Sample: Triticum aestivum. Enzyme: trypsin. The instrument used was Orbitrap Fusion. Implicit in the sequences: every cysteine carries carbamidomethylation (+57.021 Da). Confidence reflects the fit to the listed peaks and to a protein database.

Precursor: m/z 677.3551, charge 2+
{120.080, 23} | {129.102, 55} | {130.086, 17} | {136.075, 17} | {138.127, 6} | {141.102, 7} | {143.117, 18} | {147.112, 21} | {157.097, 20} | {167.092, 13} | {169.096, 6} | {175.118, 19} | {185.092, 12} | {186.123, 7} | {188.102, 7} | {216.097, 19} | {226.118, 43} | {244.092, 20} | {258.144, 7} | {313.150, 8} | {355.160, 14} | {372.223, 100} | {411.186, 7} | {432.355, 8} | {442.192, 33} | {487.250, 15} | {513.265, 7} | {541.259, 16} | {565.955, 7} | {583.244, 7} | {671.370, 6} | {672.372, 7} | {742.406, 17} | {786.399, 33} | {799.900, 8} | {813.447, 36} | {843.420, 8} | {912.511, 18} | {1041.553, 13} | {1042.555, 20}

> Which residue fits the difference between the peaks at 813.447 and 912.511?
For a gap of 99.064, the match is valine (V), with residue mass 99.068.

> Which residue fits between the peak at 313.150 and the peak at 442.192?
Peak-to-peak difference 129.042; matches glutamate (E), residue mass 129.043.

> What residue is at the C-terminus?
Lysine, written K.

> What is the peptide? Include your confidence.
SPQEVAAALDPQK (near certain)

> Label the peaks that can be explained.
y1 147.112
y3 372.223
y4 487.250
y6 671.370
y7 742.406
y8 813.447
y9 912.511
y10 1041.553
b2 185.092
b3 313.150
b4 442.192
b5 541.259
y1-H2O 129.102
y1-NH3 130.086
y2-NH3 258.144
a2 157.097
a5 513.265
int. PQ 226.118
int. PQE 355.160